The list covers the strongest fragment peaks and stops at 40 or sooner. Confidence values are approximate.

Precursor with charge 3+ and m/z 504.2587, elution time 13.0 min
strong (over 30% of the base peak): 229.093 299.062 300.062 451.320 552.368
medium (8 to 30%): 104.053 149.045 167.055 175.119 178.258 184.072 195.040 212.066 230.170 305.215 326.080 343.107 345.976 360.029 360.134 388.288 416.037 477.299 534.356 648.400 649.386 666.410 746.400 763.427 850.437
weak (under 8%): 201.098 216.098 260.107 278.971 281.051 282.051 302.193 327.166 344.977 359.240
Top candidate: NNMQSGVNNTK(+304.21) (near certain, 99%)
Modified residues: a TMTpro tag on K11
Formula: C54[13C]7H104N18[15N]2O22S
Monoisotopic mass: 1509.7530 Da
Error: +0.8 ppm
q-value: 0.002
Observed mass: 1509.754 Da
Peak identities: 451.320 [y(1)] | 229.093 [b(2)] | 552.368 [y(2)] | 212.066 [b(2)-NH3] | 305.215 [whole tag] | 360.134 [b(3)] | 763.427 [y(4)-NH3] | 649.386 [y(3)-NH3] | 343.107 [b(3)-NH3] | 666.410 [y(3)] | 534.356 [y(2)-H2O] | 104.053 [imm. M] | 648.400 [y(3)-H2O] | 216.098 [int(QS)] | 201.098 [a(2)] | 260.107 [int(MQ)]

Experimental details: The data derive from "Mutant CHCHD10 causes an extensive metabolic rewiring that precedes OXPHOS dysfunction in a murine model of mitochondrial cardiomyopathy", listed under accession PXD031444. Derived from Mus musculus. Sample details: material: heart. Protein digestion was performed with trypsin. Precursors were fragmented using HCD; instrument: Orbitrap Fusion Lumos.